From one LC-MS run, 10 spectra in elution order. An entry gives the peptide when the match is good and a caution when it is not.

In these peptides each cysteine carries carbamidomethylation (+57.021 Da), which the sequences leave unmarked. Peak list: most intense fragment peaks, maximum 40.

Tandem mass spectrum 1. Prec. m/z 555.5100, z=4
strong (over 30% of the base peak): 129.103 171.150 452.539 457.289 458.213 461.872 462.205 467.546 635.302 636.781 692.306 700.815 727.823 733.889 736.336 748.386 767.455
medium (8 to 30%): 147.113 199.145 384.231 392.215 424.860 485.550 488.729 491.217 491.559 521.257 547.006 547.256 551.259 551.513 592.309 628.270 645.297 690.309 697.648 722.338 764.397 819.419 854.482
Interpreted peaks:
| m/z | ion |
|---|---|
| 147.113 | y1 +K |
| 392.215 | y4 +SSA |
| 521.257 | y5 +E |
| 635.302 | y6 +N |
| 748.386 | y7 +L |
| 819.419 | y8 +A |
| 697.648 | y18^3 |
| 636.781 | b10^2 |
| 424.860 | b10^3 |
| 700.815 | b11^2 +Q |
| 467.546 | b11^3 |
| 736.336 | b12^2 +A |
| 129.103 | y1-H2O |
| 628.270 | b10-NH3^2 |
| 692.306 | b11-NH3^2 |
| 727.823 | b12-NH3^2 |
| 551.259 | precursor-NH3^4 |
| 551.513 | precursor-NH3^4 13C |
Assignment: KADEDHYREQQALNESSAK, fairly high, 90%

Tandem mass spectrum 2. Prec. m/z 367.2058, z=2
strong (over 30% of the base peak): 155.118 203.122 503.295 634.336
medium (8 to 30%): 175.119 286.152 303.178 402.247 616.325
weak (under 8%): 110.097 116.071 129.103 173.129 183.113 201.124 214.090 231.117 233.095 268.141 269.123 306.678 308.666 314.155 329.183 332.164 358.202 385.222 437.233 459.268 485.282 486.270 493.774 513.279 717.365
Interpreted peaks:
| m/z | ion |
|---|---|
| 175.119 | y1 +R |
| 303.178 | y2 +Q |
| 402.247 | y3 +V |
| 503.295 | y4 +T |
| 634.336 | y5 +M |
| 231.117 | b2 +VM |
| 332.164 | b3 +T |
| 286.152 | y2-NH3 |
| 385.222 | y3-NH3 |
| 485.282 | y4-H2O |
| 486.270 | y4-NH3 |
| 616.325 | y5-H2O |
| 308.666 | y5-H2O^2 |
| 314.155 | b3-H2O |
| 203.122 | a2 |
| 358.202 | precursor-H2O^2 |
| 173.129 | int. TV-CO |
| 183.113 | int. TV-H2O |
| 201.124 | int. TV |
| 233.095 | int. MT |
| 329.183 | int. TVQ |
Assignment: VMTVQR, high, 99%

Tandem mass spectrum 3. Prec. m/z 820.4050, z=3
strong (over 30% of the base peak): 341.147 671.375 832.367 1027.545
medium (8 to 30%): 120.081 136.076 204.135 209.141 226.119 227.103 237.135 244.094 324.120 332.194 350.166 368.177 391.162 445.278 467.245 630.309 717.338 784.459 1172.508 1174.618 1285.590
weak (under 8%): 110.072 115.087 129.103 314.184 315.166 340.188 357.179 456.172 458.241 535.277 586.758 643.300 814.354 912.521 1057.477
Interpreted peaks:
| m/z | ion |
|---|---|
| 204.135 | y2 +GK |
| 332.194 | y3 +Q |
| 445.278 | y4 +L |
| 671.375 | y6 +PE |
| 784.459 | y7 +I |
| 912.521 | y8 +Q |
| 1027.545 | y9 +N[+0.9840] |
| 1174.618 | y10 +F |
| 237.135 | b2 +HV |
| 368.177 | b3 +M |
| 467.245 | b4 +V |
| 630.309 | b5 +Y |
| 717.338 | b6 +S |
| 832.367 | b7 +D |
| 1057.477 | b9 +PQ |
| 1172.508 | b10 +D |
| 586.758 | b10^2 |
| 1285.590 | b11 +L |
| 643.300 | b11^2 |
| 129.103 | y1-H2O |
| 314.184 | y3-H2O |
| 315.166 | y3-NH3 |
| 350.166 | b3-H2O |
| 814.354 | b7-H2O |
| 209.141 | a2 |
| 226.119 | int. PQ |
| 227.103 | int. PE |
| 244.094 | int. QD |
| 340.188 | int. IPE |
| 341.147 | int. DPQ |
| 357.179 | int. QDL |
| 391.162 | int. FN[+0.9840]Q |
| 456.172 | int. DPQD |
| 110.072 | immonium H |
| 120.081 | immonium F |
| 136.076 | immonium Y |
Assignment: HVMVYSDPQDLFN[+0.9840]QIPELQGK, fairly high, 95%; alternatively HVMVYSDPQDLFNQ[+0.9840]IPELQGK, very low, 5%

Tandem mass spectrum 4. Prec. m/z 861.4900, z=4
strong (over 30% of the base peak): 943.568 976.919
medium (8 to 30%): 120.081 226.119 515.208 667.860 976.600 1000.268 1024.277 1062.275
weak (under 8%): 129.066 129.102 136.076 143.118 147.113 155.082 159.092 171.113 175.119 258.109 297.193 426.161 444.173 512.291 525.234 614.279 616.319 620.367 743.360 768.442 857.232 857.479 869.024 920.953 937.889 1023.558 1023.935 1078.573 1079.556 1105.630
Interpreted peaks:
| m/z | ion |
|---|---|
| 175.119 | y1 +R |
| 620.367 | y12^2 |
| 869.024 | y17^2 |
| 1024.277 | y30^3 |
| 1105.630 | y32^3 +ED |
| 129.066 | b2 +GA |
| 258.109 | b3 +E |
| 444.173 | b5 +DA |
| 515.208 | b6 +A |
| 614.279 | b7 +V |
| 426.161 | b5-H2O |
| 857.232 | precursor-NH3^4 |
| 857.479 | precursor-NH3^4 13C |
Assignment: GAEDAAVPAQKLRNN[+0.9840]GISVLVVGVGPVLSEGLRR, low, 45%; alternatively GAEDAAVPAQKLRNNGISVLVVGVGPVLSEGLRR with an M+1 precursor, very low, 20%; alternatively GAEDAAVPAQKLRN[+0.9840]NGISVLVVGVGPVLSEGLRR, very low, 10%; alternatively GAEDAAVPAQ[+0.9840]KLRNNGISVLVVGVGPVLSEGLRR, very low, 10%

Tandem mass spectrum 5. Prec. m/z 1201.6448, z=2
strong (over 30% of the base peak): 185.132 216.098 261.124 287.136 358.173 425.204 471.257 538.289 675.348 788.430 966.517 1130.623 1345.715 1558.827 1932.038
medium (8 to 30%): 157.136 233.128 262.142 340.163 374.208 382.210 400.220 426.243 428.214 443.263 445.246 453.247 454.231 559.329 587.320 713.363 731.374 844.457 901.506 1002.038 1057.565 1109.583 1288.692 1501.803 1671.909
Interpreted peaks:
| m/z | ion |
|---|---|
| 262.142 | y2 +DK |
| 425.204 | y3 +Y |
| 538.289 | y4 +I |
| 675.348 | y5 +H |
| 788.430 | y6 +L |
| 1130.623 | y10 |
| 1288.692 | y12 +SA |
| 1345.715 | y13 +G |
| 1501.803 | y15 +GV |
| 1558.827 | y16 +G |
| 1671.909 | y17 +L |
| 1932.038 | y19 +PY |
| 966.517 | y19^2 |
| 1002.038 | y20^2 +A |
| 1109.583 | y22^2 +SQ |
| 185.132 | b2 +AI |
| 400.220 | b4 +SQ |
| 471.257 | b5 +A |
| 731.374 | b7 +PY |
| 844.457 | b8 +L |
| 1057.565 | b11 +GGV |
| 382.210 | b4-H2O |
| 453.247 | b5-H2O |
| 454.231 | b5-NH3 |
| 713.363 | b7-H2O |
| 157.136 | a2 |
| 443.263 | a5 |
| 216.098 | int. SQ |
| 233.128 | int. PY-CO |
| 261.124 | int. PY |
| 287.136 | int. SQA |
| 374.208 | int. PYL |
| 445.246 | int. APYL |
| 587.320 | int. PYLGGV |
Assignment: AISQAPYLGGVGSAGTALLHIYDK, high, 99%

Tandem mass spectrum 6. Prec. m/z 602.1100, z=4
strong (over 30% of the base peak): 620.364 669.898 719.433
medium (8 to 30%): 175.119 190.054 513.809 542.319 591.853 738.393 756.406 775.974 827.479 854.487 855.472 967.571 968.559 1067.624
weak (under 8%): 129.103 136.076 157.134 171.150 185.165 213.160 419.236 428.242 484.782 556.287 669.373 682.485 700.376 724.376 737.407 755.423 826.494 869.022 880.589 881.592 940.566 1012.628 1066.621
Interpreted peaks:
| m/z | ion |
|---|---|
| 175.119 | y1 +R |
| 513.809 | y9^2 |
| 542.319 | y10^2 +G |
| 591.853 | y11^2 +V |
| 620.364 | y12^2 +G |
| 669.898 | y13^2 +V |
| 719.433 | y14^2 +V |
| 775.974 | y15^2 +L |
| 869.022 | y17^2 +SV |
| 556.287 | b5 |
| 669.373 | b6 +I |
| 756.406 | b7 +S |
| 855.472 | b8 +V |
| 428.242 | b8^2 |
| 968.559 | b9 +L |
| 484.782 | b9^2 |
| 1067.624 | b10 +V |
| 700.376 | y6-NH3 |
| 738.393 | b7-H2O |
| 419.236 | b8-H2O^2 |
| 827.479 | a8 |
| 940.566 | a9 |
| 185.165 | int. VL-CO |
| 213.160 | int. VL |
Assignment: LRNN[+0.9840]GISVLVVGVGPVLSEGLRR, medium, 80%; alternatively LRN[+0.9840]NGISVLVVGVGPVLSEGLRR, very low, 20%

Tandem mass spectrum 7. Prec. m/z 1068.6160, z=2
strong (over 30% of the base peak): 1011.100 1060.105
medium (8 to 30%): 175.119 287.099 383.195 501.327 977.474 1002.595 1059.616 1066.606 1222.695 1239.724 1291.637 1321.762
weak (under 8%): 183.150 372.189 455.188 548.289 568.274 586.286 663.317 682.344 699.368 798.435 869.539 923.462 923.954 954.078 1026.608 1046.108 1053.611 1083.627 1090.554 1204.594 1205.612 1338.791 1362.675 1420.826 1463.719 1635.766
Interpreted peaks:
| m/z | ion |
|---|---|
| 175.119 | y1 +R |
| 501.327 | y4 +GLR |
| 1026.608 | y9 |
| 1083.627 | y10 +G |
| 1239.724 | y12 +GV |
| 1338.791 | y13 +V |
| 954.078 | y19^2 |
| 1011.100 | y20^2 +N |
| 287.099 | b3 +N[+0.9840]NG |
| 586.286 | b6 +ISV |
| 699.368 | b7 +L |
| 798.435 | b8 +V |
| 1066.606 | y10-NH3 |
| 1222.695 | y12-NH3 |
| 1321.762 | y13-NH3 |
| 1420.826 | y14-NH3 |
| 1002.595 | y20-NH3^2 |
| 568.274 | b6-H2O |
| 682.344 | b7-NH3 |
| 1059.616 | precursor-H2O^2 |
| 1060.105 | precursor-NH3^2 |
| 372.189 | int. NGIS |
Assignment: N[+0.9840]NGISVLVVGVGPVLSEGLRR, medium, 75%; alternatively NN[+0.9840]GISVLVVGVGPVLSEGLRR, very low, 25%

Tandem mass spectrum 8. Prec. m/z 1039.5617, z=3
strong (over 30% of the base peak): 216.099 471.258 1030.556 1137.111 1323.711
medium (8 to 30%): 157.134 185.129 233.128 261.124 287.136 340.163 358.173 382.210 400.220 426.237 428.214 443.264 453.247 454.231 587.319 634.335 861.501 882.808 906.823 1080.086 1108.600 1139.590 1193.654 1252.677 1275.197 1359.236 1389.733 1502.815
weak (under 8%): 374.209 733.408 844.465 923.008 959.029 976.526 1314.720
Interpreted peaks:
| m/z | ion |
|---|---|
| 634.335 | y5 |
| 733.408 | y6 +V |
| 861.501 | y7 +K |
| 976.526 | y8 +D |
| 1139.590 | y9 +Y |
| 1252.677 | y10 +I |
| 1389.733 | y11 +H |
| 1502.815 | y12 +L |
| 923.008 | y16^2 |
| 1030.556 | y19^2 +GSA |
| 1080.086 | y20^2 +V |
| 1108.600 | y21^2 +G |
| 1137.111 | y22^2 +G |
| 1193.654 | y23^2 +L |
| 1323.711 | y25^2 +PY |
| 1359.236 | y26^2 +A |
| 185.129 | b2 +AI |
| 400.220 | b4 +SQ |
| 471.258 | b5 +A |
| 844.465 | b8 +PYL |
| 382.210 | b4-H2O |
| 453.247 | b5-H2O |
| 454.231 | b5-NH3 |
| 157.134 | a2 |
| 443.264 | a5 |
| 216.099 | int. SQ |
| 233.128 | int. PY-CO |
| 261.124 | int. PY |
| 287.136 | int. SQA |
| 374.209 | int. PYL |
| 587.319 | int. PYLGGV |
Assignment: AISQAPYLGGVGSAGTALLHIYDKVMTVQR, high, 99%

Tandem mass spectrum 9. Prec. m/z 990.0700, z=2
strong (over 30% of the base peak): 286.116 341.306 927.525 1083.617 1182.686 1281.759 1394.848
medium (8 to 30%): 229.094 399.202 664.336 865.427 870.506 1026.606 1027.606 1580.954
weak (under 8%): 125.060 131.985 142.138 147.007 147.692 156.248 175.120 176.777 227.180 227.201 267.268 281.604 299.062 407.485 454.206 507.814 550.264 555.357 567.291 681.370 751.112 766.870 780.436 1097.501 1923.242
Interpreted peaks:
| m/z | ion |
|---|---|
| 175.120 | y1 +R |
| 870.506 | y8 |
| 927.525 | y9 +G |
| 1026.606 | y10 +V |
| 1083.617 | y11 +G |
| 1182.686 | y12 +V |
| 1281.759 | y13 +V |
| 1394.848 | y14 +L |
| 1580.954 | y16 +SV |
| 229.094 | b2 +NN |
| 286.116 | b3 +G |
| 399.202 | b4 +I |
| 567.291 | b6-H2O |
| 681.370 | b7-NH3 |
| 780.436 | b8-NH3 |
| 1027.606 | y10 13C |
Assignment: NNGISVLVVGVGPVLSEGLR, high, 99%

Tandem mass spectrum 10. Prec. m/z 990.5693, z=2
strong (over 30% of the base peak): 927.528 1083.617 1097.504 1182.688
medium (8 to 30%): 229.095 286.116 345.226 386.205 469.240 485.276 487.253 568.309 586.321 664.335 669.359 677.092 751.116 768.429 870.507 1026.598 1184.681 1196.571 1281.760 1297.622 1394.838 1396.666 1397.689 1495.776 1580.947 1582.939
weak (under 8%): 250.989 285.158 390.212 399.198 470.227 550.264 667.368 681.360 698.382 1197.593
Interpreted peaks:
| m/z | ion |
|---|---|
| 345.226 | y3 +GLR |
| 870.507 | y8 |
| 927.528 | y9 +G |
| 1026.598 | y10 +V |
| 1083.617 | y11 +G |
| 1182.688 | y12 +V |
| 1281.760 | y13 +V |
| 1394.838 | y14 +L |
| 1580.947 | y16 +SV |
| 229.095 | b2 +NN |
| 286.116 | b3 +G |
| 399.198 | b4 +I |
| 698.382 | b7 +SVL |
| 681.360 | b7-NH3 |
| 285.158 | int. NGI |
Assignment: NNGISVLVVGVGPVLSEGLR with an M+1 precursor, fairly high, 90%

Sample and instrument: Source species: Homo sapiens. Digestion of the proteins employed trypsin. Fragmented using HCD.